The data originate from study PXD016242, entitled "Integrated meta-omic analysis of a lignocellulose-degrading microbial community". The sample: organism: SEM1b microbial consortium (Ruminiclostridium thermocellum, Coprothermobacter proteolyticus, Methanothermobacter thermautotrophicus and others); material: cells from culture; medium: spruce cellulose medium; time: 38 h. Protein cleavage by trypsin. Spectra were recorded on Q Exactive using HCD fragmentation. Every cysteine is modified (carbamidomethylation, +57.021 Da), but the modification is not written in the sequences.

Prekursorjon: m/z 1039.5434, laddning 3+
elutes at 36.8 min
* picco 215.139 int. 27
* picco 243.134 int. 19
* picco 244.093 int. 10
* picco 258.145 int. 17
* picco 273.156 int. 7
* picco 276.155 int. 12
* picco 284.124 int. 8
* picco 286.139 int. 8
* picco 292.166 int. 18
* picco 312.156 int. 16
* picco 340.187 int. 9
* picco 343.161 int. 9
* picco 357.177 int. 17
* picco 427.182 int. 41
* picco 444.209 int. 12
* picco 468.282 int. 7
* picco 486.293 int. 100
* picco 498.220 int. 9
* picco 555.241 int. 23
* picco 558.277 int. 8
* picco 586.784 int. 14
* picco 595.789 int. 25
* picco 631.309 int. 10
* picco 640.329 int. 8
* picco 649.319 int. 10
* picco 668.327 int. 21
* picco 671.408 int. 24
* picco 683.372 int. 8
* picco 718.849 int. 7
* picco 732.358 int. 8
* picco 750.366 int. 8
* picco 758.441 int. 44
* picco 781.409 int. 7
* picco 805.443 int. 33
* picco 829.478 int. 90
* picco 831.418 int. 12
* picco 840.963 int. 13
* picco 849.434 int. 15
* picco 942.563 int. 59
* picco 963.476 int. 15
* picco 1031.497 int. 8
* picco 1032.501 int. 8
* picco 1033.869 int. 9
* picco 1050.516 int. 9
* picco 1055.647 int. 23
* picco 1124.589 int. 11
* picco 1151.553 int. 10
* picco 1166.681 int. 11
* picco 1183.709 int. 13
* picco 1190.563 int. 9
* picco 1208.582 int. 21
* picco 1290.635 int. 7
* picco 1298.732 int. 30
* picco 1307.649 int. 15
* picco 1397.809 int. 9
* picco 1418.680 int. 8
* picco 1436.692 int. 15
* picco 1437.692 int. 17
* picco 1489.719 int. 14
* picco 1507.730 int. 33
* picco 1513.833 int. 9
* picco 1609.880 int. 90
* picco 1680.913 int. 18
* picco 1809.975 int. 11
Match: ELYKDTVNSTGVEAPDVDQLIASGKPLEK (prob. 0.99)
Elemental formula: C136H222N34O49
Error: +5.1 ppm
Explained intensity: 92%
Cleavages seen: 21 of 28
Taxon: Coprothermobacter proteolyticus
Precursor neutral mass: 3115.608 Da
Order not fixed by the main ion series: E1-L2, Y3-D5, P15-D16, G24-K25, P26-L27, E28-K29
Annotated peaks:
a2	215.139
b2	243.134
internal DQ	244.093
y2-H2O	258.145
internal SGK	273.156
y2	276.155
internal APD	284.124
internal GVE	286.139
internal YK	292.166
internal PDV	312.156
internal PLE	340.187
internal VDQ	343.161
internal DQL	357.177
internal PDVD	427.182
y4-H2O	468.282
y4	486.293
internal PDVDQ	555.241
b11-H2O++	595.789
b5-H2O	631.309
b5	649.319
internal PDVDQL	668.327
y6	671.408
b13++	718.849
b6-H2O	732.358
b6	750.366
y7	758.441
y15++	805.443
y8	829.478
b7-H2O	831.418
y16++	840.963
b7	849.434
y9	942.563
b8	963.476
b9-H2O	1032.501
parent-NH3+++	1033.869
b9	1050.516
y10	1055.647
b10	1151.553
y11-NH3	1166.681
y11	1183.709
b11-H2O	1190.563
b11	1208.582
y12	1298.732
b12	1307.649
y13	1397.809
b13-H2O	1418.680
b13	1436.692
b13 isotope	1437.692
b14-H2O	1489.719
b14	1507.730
y15	1609.880
y16	1680.913
y17	1809.975